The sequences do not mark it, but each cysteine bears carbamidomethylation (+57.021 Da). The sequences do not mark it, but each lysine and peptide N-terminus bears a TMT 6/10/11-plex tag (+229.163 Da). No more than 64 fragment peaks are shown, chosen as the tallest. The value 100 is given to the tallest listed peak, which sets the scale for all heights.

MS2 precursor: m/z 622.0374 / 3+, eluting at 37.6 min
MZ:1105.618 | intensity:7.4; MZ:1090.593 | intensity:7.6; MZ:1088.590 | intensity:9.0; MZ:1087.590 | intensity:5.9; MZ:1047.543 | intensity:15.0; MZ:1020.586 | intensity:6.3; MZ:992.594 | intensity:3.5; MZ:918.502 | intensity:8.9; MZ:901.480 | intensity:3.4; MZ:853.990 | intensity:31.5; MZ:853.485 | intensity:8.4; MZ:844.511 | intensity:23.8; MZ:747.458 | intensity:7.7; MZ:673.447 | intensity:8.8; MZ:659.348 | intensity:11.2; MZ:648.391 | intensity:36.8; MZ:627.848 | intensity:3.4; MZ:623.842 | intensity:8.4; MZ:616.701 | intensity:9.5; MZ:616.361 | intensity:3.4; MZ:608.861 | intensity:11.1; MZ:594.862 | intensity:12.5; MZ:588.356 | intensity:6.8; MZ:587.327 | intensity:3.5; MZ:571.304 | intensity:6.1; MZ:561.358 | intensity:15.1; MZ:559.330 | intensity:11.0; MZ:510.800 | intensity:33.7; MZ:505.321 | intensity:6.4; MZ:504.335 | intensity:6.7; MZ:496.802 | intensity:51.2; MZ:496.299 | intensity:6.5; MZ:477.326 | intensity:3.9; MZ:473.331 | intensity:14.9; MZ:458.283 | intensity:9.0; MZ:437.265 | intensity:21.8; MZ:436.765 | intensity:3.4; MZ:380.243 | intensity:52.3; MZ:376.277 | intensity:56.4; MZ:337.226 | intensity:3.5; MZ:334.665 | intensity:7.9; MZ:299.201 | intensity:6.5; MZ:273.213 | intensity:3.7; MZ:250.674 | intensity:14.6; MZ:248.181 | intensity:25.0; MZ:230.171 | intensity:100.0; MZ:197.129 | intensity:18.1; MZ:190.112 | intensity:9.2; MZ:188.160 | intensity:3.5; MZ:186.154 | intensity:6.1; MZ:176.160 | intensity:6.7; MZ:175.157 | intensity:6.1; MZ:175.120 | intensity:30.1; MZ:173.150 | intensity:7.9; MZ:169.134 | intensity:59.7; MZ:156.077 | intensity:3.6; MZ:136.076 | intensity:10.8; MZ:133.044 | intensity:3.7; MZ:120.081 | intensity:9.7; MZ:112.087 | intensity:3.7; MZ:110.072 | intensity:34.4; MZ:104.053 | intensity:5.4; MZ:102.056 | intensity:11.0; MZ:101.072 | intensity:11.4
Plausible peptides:
1. GKDNFPVSGQK - 99%
Chemical formula: C75[13C]12H141N18[15N]3O23; Error: +4.3 ppm; Share of listed intensity explained: 45%; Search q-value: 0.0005; Precursor neutral mass: 1863.090 Da; Order taken from the database: G1-D3
Peak labels:
MZ:1105.618 | intensity:7.4 | ion:y8; MZ:1090.593 | intensity:7.6 | ion:?; MZ:1088.590 | intensity:9.0 | ion:y8-NH3; MZ:1087.590 | intensity:5.9 | ion:?; MZ:1047.543 | intensity:15.0 | ion:?; MZ:1020.586 | intensity:6.3 | ion:b5; MZ:992.594 | intensity:3.5 | ion:a5; MZ:918.502 | intensity:8.9 | ion:?; MZ:901.480 | intensity:3.4 | ion:?; MZ:853.990 | intensity:31.5 | ion:?; MZ:853.485 | intensity:8.4 | ion:?; MZ:844.511 | intensity:23.8 | ion:y6; MZ:747.458 | intensity:7.7 | ion:y5; MZ:673.447 | intensity:8.8 | ion:?; MZ:659.348 | intensity:11.2 | ion:?; MZ:648.391 | intensity:36.8 | ion:y4; MZ:627.848 | intensity:3.4 | ion:?; MZ:623.842 | intensity:8.4 | ion:?; MZ:616.701 | intensity:9.5 | ion:?; MZ:616.361 | intensity:3.4 | ion:p-NH3+++; MZ:608.861 | intensity:11.1 | ion:b7++; MZ:594.862 | intensity:12.5 | ion:?; MZ:588.356 | intensity:6.8 | ion:?; MZ:587.327 | intensity:3.5 | ion:?; MZ:571.304 | intensity:6.1 | ion:?; MZ:561.358 | intensity:15.1 | ion:y3; MZ:559.330 | intensity:11.0 | ion:b6++; MZ:510.800 | intensity:33.7 | ion:b5++; MZ:505.321 | intensity:6.4 | ion:?; MZ:504.335 | intensity:6.7 | ion:y2; MZ:496.802 | intensity:51.2 | ion:?; MZ:496.299 | intensity:6.5 | ion:y7++; MZ:477.326 | intensity:3.9 | ion:?; MZ:473.331 | intensity:14.9 | ion:?; MZ:458.283 | intensity:9.0 | ion:?; MZ:437.265 | intensity:21.8 | ion:b4++; MZ:436.765 | intensity:3.4 | ion:?; MZ:380.243 | intensity:52.3 | ion:b3++; MZ:376.277 | intensity:56.4 | ion:y1; MZ:337.226 | intensity:3.5 | ion:?; MZ:334.665 | intensity:7.9 | ion:?; MZ:299.201 | intensity:6.5 | ion:?; MZ:273.213 | intensity:3.7 | ion:?; MZ:250.674 | intensity:14.6 | ion:?; MZ:248.181 | intensity:25.0 | ion:?; MZ:230.171 | intensity:100.0 | ion:tag ion; MZ:197.129 | intensity:18.1 | ion:?; MZ:190.112 | intensity:9.2 | ion:?; MZ:188.160 | intensity:3.5 | ion:?; MZ:186.154 | intensity:6.1 | ion:?; MZ:176.160 | intensity:6.7 | ion:?; MZ:175.157 | intensity:6.1 | ion:?; MZ:175.120 | intensity:30.1 | ion:?; MZ:173.150 | intensity:7.9 | ion:?; MZ:169.134 | intensity:59.7 | ion:?; MZ:156.077 | intensity:3.6 | ion:?; MZ:136.076 | intensity:10.8 | ion:?; MZ:133.044 | intensity:3.7 | ion:?; MZ:120.081 | intensity:9.7 | ion:immonium F; MZ:112.087 | intensity:3.7 | ion:?; MZ:110.072 | intensity:34.4 | ion:?; MZ:104.053 | intensity:5.4 | ion:?; MZ:102.056 | intensity:11.0 | ion:?; MZ:101.072 | intensity:11.4 | ion:immonium Q

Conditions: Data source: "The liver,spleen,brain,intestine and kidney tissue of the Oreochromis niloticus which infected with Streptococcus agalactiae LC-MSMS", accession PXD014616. The sample was obtained from Oreochromis niloticus niloticus. Recorded for this sample: fraction: 5. Enzyme: trypsin. Acquired on Q Exactive with HCD.